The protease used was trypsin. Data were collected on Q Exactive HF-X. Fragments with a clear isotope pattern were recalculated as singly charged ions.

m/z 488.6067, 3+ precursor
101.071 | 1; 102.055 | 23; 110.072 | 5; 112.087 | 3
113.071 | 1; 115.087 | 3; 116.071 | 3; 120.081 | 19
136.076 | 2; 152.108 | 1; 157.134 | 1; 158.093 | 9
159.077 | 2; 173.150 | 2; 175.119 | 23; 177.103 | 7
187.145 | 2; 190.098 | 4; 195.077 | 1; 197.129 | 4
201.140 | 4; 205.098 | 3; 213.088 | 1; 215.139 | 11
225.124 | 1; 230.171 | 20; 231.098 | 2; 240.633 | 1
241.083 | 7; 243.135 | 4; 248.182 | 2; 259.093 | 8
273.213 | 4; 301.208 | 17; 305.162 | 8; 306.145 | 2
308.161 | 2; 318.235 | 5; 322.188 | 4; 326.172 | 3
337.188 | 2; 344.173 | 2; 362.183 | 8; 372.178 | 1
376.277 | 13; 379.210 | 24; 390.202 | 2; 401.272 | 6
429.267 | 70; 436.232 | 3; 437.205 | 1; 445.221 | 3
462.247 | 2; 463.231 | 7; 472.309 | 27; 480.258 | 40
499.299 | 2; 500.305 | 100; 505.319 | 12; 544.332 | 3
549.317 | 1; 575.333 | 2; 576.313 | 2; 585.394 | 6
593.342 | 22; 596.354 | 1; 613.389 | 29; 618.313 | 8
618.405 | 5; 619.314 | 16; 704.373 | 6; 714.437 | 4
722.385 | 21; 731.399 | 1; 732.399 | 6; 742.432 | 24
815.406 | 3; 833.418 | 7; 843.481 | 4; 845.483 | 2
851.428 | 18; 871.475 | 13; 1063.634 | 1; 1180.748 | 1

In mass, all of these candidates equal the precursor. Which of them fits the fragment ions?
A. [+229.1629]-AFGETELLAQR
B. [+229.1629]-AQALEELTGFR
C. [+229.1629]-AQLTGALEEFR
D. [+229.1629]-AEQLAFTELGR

B

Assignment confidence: 0.99
Peak identities:
* 175.119 = y1
* 322.188 = y2
* 379.210 = y3
* 480.258 = y4
* 240.633 = y4++
* 593.342 = y5
* 722.385 = y6
* 851.428 = y7
* 301.208 = b1
* 429.267 = b2
* 500.305 = b3
* 613.389 = b4
* 742.432 = b5
* 871.475 = b6
* 158.093 = y1-NH3
* 305.162 = y2-NH3
* 362.183 = y3-NH3
* 462.247 = y4-H2O
* 463.231 = y4-NH3
* 575.333 = y5-H2O
* 576.313 = y5-NH3
* 704.373 = y6-H2O
* 833.418 = y7-H2O
* 273.213 = a1
* 401.272 = a2
* 472.309 = a3
* 585.394 = a4
* 714.437 = a5
* 843.481 = a6
* 159.077 = internal TG
* 177.103 = internal GF-CO
* 187.145 = internal LT-CO
* 197.129 = internal LT-H2O
* 205.098 = internal GF
* 215.139 = internal LT
* 225.124 = internal LE-H2O
* 231.098 = internal EE-CO
* 241.083 = internal EE-H2O
* 243.135 = internal LE
* 259.093 = internal EE
* 306.145 = internal TGF
* 372.178 = internal LEE
* 101.071 = immonium Q
* 102.055 = immonium E
* 112.087 = immonium R-NH3
* 120.081 = immonium F
* 230.171 = tag ion